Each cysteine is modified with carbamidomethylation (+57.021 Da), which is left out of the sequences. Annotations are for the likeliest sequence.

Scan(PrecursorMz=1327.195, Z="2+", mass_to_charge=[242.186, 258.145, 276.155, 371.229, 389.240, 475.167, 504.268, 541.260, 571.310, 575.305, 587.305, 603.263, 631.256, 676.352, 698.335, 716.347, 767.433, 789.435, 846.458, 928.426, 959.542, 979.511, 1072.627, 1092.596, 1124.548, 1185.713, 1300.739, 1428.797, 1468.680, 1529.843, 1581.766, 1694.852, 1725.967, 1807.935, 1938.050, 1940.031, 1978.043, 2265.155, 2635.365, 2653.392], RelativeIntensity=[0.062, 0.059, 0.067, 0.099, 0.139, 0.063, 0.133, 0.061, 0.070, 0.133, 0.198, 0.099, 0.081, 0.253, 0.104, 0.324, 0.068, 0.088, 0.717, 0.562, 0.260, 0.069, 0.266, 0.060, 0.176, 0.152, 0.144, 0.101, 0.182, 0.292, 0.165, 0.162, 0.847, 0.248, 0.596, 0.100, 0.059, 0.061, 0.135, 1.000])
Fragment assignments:
* 276.155 = y2
* 389.240 = y3
* 504.268 = y4
* 575.305 = y5
* 676.352 = y6
* 789.435 = y7
* 846.458 = y8
* 959.542 = y9
* 1072.627 = y10
* 1185.713 = y11
* 1300.739 = y12
* 1428.797 = y13
* 1529.843 = y14
* 1725.967 = y16
* 1938.050 = y18
* 242.186 = b2
* 371.229 = b3
* 587.305 = b5
* 716.347 = b6
* 928.426 = b8
* 1124.548 = b10
* 1468.680 = b13
* 1581.766 = b14
* 1694.852 = b15
* 1807.935 = b16
* 1978.043 = b18
* 2265.155 = b21
* 258.145 = y2-18
* 698.335 = b6-18
* 2653.392 = prec
* 475.167 = internal ETDE
* 541.260 = internal PVTQD
Likeliest peptide: IKETDEPDPVTQDILIGLTADLEK
Estimated probability: 99%
Formula: C116H193N27O43
Calculated mass: 2652.3746 Da
Explained intensity: 92%
Bond coverage: 18 of 23
Protein's organism: Streptomyces rimosus
Measured neutral mass: 2652.375 Da

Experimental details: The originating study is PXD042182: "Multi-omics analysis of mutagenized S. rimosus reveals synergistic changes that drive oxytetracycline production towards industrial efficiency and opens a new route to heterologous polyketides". Species sampled: Streptomyces rimosus subsp. rimosus. The peptides result from digestion with trypsin. The spectra were recorded on Q Exactive HF. Fragments with a clear isotope pattern were recalculated as singly charged ions.